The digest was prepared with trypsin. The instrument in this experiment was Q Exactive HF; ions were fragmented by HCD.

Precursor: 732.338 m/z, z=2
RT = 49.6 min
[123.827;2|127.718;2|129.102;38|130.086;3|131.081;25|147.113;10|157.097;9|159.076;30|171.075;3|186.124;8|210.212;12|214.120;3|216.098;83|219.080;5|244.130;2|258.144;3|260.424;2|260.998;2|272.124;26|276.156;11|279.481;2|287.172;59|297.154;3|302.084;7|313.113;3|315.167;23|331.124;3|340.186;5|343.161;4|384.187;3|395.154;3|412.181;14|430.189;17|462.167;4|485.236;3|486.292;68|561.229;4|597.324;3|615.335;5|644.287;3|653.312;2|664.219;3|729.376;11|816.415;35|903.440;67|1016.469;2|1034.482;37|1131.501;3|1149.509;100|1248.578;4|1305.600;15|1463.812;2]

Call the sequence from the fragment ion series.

The precursor ion at m/z 732.338 carries charge 2+, so its neutral mass is 1462.661 Da.

The y series is read from the C-terminus and starts from water plus a proton (19.018):
y1 147.113: +128.095 = K
y2 276.156: +129.043 = E
y4 486.292: +210.136 = a mass that would fit L/I + P
y5 615.335: +129.043 = E
y6 729.376: +114.041 = N
y7 816.415: +87.039 = S
y8 903.440: +87.025 = S
y9 1034.482: +131.042 = M
y10 1149.509: +115.027 = D
y11 1248.578: +99.069 = V
y12 1305.600: +57.022 = G
The last y ion falls 158.07 short of MH+, which corresponds to a mass that would fit A + S, or G + T

From a start of one proton (1.007), the b ions read from the N-terminal end:
b2 159.076: +158.069 = a mass that would fit A + S, or G + T
b3 216.098: +57.022 = G
b4 315.167: +99.069 = V
b5 430.189: +115.022 = D
b6 561.229: +131.040 = M

Result: <gap 158.069>GVDMSSNE<gap 210.136>EK, incomplete where a mass is shown.

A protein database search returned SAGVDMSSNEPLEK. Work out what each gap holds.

- SA: calculated 158.069, observed 158.069
- PL: calculated 210.137, observed 210.136
The peptide's calculated mass is 1462.661 Da.

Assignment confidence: 0.99
Annotation: 129.10: y1-H2O, 130.09: y1-NH3, 131.08: a2, 147.11: y1, 157.10: internal GV, 159.08: b2, 216.10: b3, 219.08: internal MS, 258.14: y2-H2O, 272.12: internal GVD, 276.16: y2, 287.17: a4, 297.15: b4-H2O, 313.11: internal SNE-H2O, 315.17: b4, 331.12: internal SNE, 340.19: internal EPL, 343.16: internal AGVD, 412.18: b5-H2O, 430.19: b5, 486.29: y4, 561.23: b6, 597.32: y5-H2O, 615.34: y5, 729.38: y6, 816.42: y7, 903.44: y8, 1016.47: y9-H2O, 1034.48: y9, 1131.50: y10-H2O, 1149.51: y10, 1248.58: y11, 1305.60: y12